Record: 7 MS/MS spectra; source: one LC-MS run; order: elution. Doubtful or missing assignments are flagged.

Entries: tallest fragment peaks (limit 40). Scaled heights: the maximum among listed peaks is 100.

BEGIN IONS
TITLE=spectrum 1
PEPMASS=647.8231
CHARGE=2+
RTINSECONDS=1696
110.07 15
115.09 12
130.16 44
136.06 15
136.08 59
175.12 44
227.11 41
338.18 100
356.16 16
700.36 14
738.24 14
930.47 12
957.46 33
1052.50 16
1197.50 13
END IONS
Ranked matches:
- SREVVEQEYR, 85%
Ions assigned: [(175.12, "y_1"), (338.18, "y_2"), (700.36, "b_6"), (957.46, "b_8"), (227.11, "b_2-NH3"), (356.16, "b_3-NH3"), (136.08, "Y immonium")]

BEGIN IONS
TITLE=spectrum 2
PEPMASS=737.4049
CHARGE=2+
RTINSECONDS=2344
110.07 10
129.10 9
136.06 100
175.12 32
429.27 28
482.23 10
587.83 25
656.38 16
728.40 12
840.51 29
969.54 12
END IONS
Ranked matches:
- VIDSRLVGEGSSVR, 60%
Ions assigned: [(175.12, "y_1"), (840.51, "b_8"), (969.54, "b_9"), (728.40, "prec-H2O++")]

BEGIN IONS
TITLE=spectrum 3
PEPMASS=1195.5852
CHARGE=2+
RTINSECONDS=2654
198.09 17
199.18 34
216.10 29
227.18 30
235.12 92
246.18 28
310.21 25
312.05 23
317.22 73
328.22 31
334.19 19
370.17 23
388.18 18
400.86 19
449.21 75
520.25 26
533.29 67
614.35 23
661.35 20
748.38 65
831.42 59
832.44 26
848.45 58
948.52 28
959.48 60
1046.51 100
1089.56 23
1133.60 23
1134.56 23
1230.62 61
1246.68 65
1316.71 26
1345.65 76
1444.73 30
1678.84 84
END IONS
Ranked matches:
- ILTANTPHVDAISGAT(+79.97)SQSEAVK, 85%
- ILTANTPHVDAISGATS(+79.97)QSEAVK, 15%
Ions assigned (top candidate): [(246.18, "y_2"), (317.22, "y_3"), (533.29, "y_5"), (661.35, "y_6"), (748.38, "y_7"), (227.18, "b_2"), (328.22, "b_3"), (614.35, "b_6"), (848.45, "b_8"), (1133.60, "b_11"), (1246.68, "b_12"), (959.48, "y_10-H3PO4"), (1046.51, "y_11-H3PO4"), (1230.62, "y_13-H3PO4"), (1345.65, "y_14-H3PO4"), (1678.84, "y_17-H3PO4"), (310.21, "b_3-H2O"), (1444.73, "b_15-NH3"), (199.18, "a_2"), (198.09, "int. NT-H2O"), (216.10, "int. NT"), (235.12, "int. PH"), (334.19, "int. PHV"), (388.18, "int. TANT"), (449.21, "int. PHVD"), (520.25, "int. PHVDA")]

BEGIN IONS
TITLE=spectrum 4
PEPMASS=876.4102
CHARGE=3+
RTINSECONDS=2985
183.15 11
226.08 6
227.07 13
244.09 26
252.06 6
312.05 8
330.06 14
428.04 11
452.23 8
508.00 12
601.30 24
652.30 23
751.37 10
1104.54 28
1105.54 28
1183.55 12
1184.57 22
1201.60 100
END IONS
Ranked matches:
- DQPIFDYHC(+57.02)HLPPQQVAENYR, 90%
Ions assigned: [(452.23, "y_3"), (652.30, "y_5"), (751.37, "y_6"), (1104.54, "y_9"), (1201.60, "y_10"), (244.09, "b_2"), (601.30, "b_5"), (1184.57, "y_10-NH3"), (226.08, "b_2-H2O"), (227.07, "b_2-NH3"), (1105.54, "y_9 isotope")]

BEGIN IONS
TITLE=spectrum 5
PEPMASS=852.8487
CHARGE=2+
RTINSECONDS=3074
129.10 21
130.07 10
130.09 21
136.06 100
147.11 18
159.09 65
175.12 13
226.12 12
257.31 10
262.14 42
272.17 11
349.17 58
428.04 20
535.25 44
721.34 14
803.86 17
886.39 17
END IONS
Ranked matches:
- DDTT(+79.97)RDTVWWSDK, 35%
- DDT(+79.97)TRDTVWWSDK, 35%
- DDTTRDT(+79.97)VWWSDK, 20%
Ions assigned (top candidate): [(147.11, "y_1"), (262.14, "y_2"), (349.17, "y_3"), (535.25, "y_4"), (721.34, "y_5"), (129.10, "y_1-H2O"), (130.09, "y_1-NH3"), (886.39, "b_8-H3PO4"), (803.86, "prec-H3PO4++"), (159.09, "W immonium")]

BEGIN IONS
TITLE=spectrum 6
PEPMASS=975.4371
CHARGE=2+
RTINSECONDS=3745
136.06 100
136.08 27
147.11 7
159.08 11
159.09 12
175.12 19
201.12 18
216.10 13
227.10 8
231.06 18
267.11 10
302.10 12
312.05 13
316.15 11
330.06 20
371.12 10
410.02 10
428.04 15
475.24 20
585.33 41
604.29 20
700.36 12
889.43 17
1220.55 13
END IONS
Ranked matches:
- DDASQTLNTDWVEWNR, 90%
Ions assigned: [(175.12, "y_1"), (475.24, "y_3"), (604.29, "y_4"), (889.43, "y_6"), (231.06, "b_2"), (302.10, "b_3"), (371.12, "b_4-H2O"), (159.09, "W immonium")]

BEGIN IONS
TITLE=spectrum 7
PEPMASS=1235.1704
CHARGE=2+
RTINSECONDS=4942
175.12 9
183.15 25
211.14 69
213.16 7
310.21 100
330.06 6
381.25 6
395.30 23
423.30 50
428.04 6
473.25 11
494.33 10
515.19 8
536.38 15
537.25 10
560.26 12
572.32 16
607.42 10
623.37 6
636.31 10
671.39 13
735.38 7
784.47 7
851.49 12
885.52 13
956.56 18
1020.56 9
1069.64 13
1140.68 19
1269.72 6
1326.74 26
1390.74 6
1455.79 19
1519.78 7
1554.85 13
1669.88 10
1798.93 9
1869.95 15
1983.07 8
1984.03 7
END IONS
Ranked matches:
- PLVIIAEDVEGEALATLVVNTM(+15.99)R, 90%
Ions assigned: [(175.12, "y_1"), (537.25, "y_4"), (636.31, "y_5"), (735.38, "y_6"), (1020.56, "y_9"), (1390.74, "y_13"), (1519.78, "y_14"), (211.14, "b_2"), (310.21, "b_3"), (423.30, "b_4"), (536.38, "b_5"), (607.42, "b_6"), (851.49, "b_8"), (473.25, "y_4-CH4SO"), (572.32, "y_5-CH4SO"), (671.39, "y_6-CH4SO"), (784.47, "y_7-CH4SO"), (885.52, "y_8-CH4SO"), (956.56, "y_9-CH4SO"), (1069.64, "y_10-CH4SO"), (1140.68, "y_11-CH4SO"), (1269.72, "y_12-CH4SO"), (1326.74, "y_13-CH4SO"), (1455.79, "y_14-CH4SO"), (1554.85, "y_15-CH4SO"), (1669.88, "y_16-CH4SO"), (1798.93, "y_17-CH4SO"), (1869.95, "y_18-CH4SO"), (183.15, "a_2"), (395.30, "a_4"), (213.16, "int. LV")]

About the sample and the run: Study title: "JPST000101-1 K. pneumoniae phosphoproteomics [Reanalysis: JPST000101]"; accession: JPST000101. The sample was sourced from Klebsiella pneumoniae. Phosphoproteomics of bacteria using a phosphopeptide enrichment protocol designed to identify over 1000 phosphopeptides from a single bacterial sample, used to define serine/threonine phosphorylation motifs. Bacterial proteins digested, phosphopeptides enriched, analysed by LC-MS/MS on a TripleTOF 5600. Sample conditions: extract: phosphopeptide enrichment. Protease for the digest: trypsin. Note that the instrument was TripleTOF 5600.